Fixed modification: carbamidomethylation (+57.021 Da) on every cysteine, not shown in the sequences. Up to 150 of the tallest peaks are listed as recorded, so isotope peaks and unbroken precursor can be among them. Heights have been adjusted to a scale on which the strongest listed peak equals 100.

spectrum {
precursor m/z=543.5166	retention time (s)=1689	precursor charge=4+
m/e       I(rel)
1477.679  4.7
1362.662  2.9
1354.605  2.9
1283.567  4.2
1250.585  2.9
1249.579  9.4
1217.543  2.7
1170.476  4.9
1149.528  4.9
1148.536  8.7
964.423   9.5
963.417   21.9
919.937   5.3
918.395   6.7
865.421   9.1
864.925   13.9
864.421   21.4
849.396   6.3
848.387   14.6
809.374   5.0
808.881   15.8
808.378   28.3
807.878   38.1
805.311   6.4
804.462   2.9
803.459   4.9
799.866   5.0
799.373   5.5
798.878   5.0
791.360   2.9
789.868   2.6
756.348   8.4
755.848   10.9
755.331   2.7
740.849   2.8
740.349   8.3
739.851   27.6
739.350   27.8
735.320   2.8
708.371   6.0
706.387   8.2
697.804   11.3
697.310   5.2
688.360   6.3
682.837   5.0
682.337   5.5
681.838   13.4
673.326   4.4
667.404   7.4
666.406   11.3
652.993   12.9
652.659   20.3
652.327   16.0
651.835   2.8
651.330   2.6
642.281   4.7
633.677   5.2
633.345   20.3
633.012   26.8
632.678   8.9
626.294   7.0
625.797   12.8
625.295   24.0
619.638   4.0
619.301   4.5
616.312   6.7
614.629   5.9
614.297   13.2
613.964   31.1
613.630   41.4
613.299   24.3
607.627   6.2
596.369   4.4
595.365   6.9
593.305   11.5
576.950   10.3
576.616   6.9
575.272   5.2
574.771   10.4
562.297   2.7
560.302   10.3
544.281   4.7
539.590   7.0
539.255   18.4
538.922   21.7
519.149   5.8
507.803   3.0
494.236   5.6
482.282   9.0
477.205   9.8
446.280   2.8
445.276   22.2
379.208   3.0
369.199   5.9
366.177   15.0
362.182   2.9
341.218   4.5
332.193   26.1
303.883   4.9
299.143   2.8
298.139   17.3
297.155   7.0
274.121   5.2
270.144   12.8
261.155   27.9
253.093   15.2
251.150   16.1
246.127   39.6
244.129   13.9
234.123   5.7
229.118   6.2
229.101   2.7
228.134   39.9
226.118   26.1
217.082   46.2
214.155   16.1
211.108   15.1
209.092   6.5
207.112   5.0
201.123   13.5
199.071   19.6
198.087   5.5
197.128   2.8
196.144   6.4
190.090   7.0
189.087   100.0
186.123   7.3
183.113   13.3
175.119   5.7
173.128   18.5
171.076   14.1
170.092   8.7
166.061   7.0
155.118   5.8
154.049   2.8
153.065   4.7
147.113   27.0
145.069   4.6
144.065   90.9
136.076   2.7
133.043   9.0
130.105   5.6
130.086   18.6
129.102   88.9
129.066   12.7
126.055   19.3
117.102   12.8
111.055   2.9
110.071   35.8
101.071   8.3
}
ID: DTVQIHDITGKDCQDIANK
P(correct): 0.99
Other possibilities: none
PTMs: only the fixed ones | Elemental formula: C89H147N27O34S | Calculated monoisotopic mass: 2170.0324 Da | Precursor error: +2.2 ppm | Intensity explained: 61% | Bond coverage: 16 of 18 | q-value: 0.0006 | Protein match: Fibrinogen gamma chain (FGG, P02679)
Fragment ions: a2 (189.087), y1-18 (129.102), b2 (217.082), internal-VQ (228.134), y14^2 (807.878), imm. H (110.071), y14^2 isotope (808.378), y2 (261.155), y13^2 (739.350), y13^2 isotope (739.851), y1 (147.113), y3 (332.193), y11^2 (625.295), y4 (445.276), y8 (963.417), y14^3 (538.922), y15^2 (864.421), y17^3 isotope (652.659), b2-18 (199.071), y1-17 (130.086), internal-TV-28 (173.128), y14^3 isotope (539.255), b3-18 (298.139), internal-IH (251.150), y17^3 (652.327), y14^2 2nd isotope (808.881), internal-HD (253.093), internal-IHD (366.177), y7 (848.387), y2-17 (244.129), y15^2 isotope (864.925), internal-TV (201.123), y12^2 (681.838), internal-TV-18 (183.113), y17^3 2nd isotope (652.993), y11^2 isotope (625.797), y10^2 (574.771), y15^3 isotope (576.950), y5 (560.302), y8 isotope (964.423), y11 (1249.579), y15^2 2nd isotope (865.421), imm. C(cam) (133.043), y10 (1148.536), imm. Q (101.071), y13^2 2nd isotope (740.349), internal-GK (186.123), y14^3 2nd isotope (539.590), y11^2 2nd isotope (626.294), a2 isotope (190.090), y15^3 (576.616), y7 isotope (849.396), y6 (688.360), internal-DI (229.118), internal-DCQD (519.149), internal-QIHD (494.236), y1-18 isotope (130.105), y12^2 isotope (682.337), y14-17^2 (799.373), y16-17^2 (919.937), y10^2 isotope (575.272), y14-18^2 (798.878), y12^2 2nd isotope (682.837), internal-VQI (341.218), y16^3 (619.301), y12-17^2 (673.326), y16^3 isotope (619.638), internal-QIH (379.208), y11 isotope (1250.585), y12 (1362.662), b7-18 (791.360), y4 isotope (446.280), b3-18 isotope (299.143), y13^2 3rd isotope (740.849)

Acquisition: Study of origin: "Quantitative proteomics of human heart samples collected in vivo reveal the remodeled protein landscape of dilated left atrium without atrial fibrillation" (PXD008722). Organism: Homo sapiens. Experimental condition: material: right atrium biopsy; clinical group: mitral valve regurgitation; fraction: 11. For digestion, trypsin was used. Spectra were recorded on Q Exactive using HCD fragmentation.